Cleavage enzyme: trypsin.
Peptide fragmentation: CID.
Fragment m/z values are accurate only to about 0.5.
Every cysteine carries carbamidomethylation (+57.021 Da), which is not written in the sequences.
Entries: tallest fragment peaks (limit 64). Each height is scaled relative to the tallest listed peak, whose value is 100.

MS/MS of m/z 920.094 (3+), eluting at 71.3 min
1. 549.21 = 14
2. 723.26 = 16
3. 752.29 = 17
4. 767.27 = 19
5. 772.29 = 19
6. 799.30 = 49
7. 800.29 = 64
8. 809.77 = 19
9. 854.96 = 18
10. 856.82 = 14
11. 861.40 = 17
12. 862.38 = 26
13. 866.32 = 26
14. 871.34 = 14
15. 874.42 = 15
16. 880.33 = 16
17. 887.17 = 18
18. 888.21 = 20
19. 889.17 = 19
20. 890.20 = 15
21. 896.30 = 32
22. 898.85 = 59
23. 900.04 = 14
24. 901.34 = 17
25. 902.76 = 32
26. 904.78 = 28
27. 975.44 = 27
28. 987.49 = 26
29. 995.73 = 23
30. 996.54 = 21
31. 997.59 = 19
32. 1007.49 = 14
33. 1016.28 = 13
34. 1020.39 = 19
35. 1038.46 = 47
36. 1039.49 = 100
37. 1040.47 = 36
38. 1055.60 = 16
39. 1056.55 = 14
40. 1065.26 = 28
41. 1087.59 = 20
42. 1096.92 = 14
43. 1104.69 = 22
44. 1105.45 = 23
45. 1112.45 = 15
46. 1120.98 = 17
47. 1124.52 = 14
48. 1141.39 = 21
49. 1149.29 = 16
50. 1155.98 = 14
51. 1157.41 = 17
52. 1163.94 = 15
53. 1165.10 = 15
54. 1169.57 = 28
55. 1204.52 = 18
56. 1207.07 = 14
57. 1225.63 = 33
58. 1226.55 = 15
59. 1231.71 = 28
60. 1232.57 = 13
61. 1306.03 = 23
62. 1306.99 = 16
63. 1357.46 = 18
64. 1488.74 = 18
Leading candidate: SSAAQAIHPGYGFLSENMEFAELCK at M+1 (prob. 90%)
Modified residues: only the fixed ones
Molecular formula: C121H181N31O39S2
Bond coverage: 10 of 24
Measured neutral mass: 2757.260 Da (M+1 peak)
Ion assignments:
y4 549.21
y6 767.27
y13(2+) 809.77
y7 896.30
y18(2+) 1065.26
y9-NH3 1124.52
y9 1141.39
y20(2+) 1157.41
b22(2+) 1169.57
b24(2+) 1306.03
y11 1357.46